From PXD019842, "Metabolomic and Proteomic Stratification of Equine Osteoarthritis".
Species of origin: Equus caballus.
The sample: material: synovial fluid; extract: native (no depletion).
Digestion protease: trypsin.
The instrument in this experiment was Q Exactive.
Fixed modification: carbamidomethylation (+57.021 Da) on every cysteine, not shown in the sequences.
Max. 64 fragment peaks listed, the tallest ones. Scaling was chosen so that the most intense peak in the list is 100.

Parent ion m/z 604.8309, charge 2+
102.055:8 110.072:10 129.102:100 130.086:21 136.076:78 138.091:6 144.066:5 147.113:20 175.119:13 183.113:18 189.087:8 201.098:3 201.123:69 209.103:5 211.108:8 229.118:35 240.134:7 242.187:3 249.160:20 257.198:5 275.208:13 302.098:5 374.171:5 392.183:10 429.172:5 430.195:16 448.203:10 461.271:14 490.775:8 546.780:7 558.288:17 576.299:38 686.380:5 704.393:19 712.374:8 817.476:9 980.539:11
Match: EVYIKN(deam)GEKK (firm)
Modified residues: deamidation on N6
Elemental formula: C54H89N13O18
Monoisotopic mass: 1207.6449 Da
Matched intensity: 81%
Bonds covered: 7 of 9
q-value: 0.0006
Observed mass: 1207.647 Da
Residues whose order the peaks leave open: E1-V2, G7-E8
Annotated peaks:
102.055 8 a1
110.072 10 n/a
129.102 100 y1-H2O
130.086 21 y1-NH3
136.076 78 imm(Y)
138.091 6 n/a
144.066 5 n/a
147.113 20 y1
175.119 13 n/a
183.113 18 n/a
189.087 8 n/a
201.098 3 n/a
201.123 69 a2
209.103 5 n/a
211.108 8 b2-H2O
229.118 35 b2
240.134 7 n/a
242.187 3 internal IK
249.160 20 n/a
257.198 5 y2-H2O
275.208 13 y2
302.098 5 internal N(deam)GE
374.171 5 b3-H2O
392.183 10 b3
429.172 5 n/a
430.195 16 internal KN(deam)GE
448.203 10 n/a
461.271 14 y4
490.775 8 y8^2
546.780 7 n/a
558.288 17 y5-H2O
576.299 38 y5
686.380 5 y6-H2O
704.393 19 y6
712.374 8 n/a
817.476 9 y7
980.539 11 y8